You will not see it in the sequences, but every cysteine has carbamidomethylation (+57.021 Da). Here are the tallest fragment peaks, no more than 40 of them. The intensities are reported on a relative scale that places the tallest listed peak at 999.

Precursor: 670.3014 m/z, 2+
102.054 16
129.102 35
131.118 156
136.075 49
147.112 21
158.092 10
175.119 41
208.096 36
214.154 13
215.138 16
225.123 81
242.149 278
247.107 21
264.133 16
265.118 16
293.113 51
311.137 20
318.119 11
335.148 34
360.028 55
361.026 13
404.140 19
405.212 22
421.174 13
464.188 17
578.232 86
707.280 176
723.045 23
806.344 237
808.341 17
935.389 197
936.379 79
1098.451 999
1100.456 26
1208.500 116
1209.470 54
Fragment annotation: 175.119 y1+ +R, 335.148 y2+ +C, 464.188 y3+ +E, 578.232 y4+ +N, 707.280 y5+ +E, 806.344 y6+ +V, 935.389 y7+ +E, 1098.451 y8+ +Y, 242.149 b2+ +IQ, 405.212 b3+ +Y, 158.092 y1-NH3+, 318.119 y2-NH3+, 1208.500 y9-H2O+, 1209.470 y9-NH3+, 225.123 b2-NH3+, 214.154 a2+, 265.118 internal YE-CO, 293.113 internal YE, 421.174 internal QYE, 102.054 E immonium, 136.075 Y immonium
Matches:
1. IQYEVENECR | secure
Monoisotopic mass: 1338.5874 Da
Precursor mass error: +0.6 ppm
Share of listed intensity explained: 82%
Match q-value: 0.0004
Taxon: Drosophila melanogaster
Observed mass: 1338.588 Da
Stretches of unproven order: I1-Q2

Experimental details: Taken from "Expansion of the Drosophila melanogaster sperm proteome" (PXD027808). Organism: Drosophila melanogaster. Sample details: strain: w1118; material: sperm from seminal vesicles; time: 7 days old; medium: cornmeal medium. Proteolytic enzyme: trypsin. The peptides were measured on Q Exactive.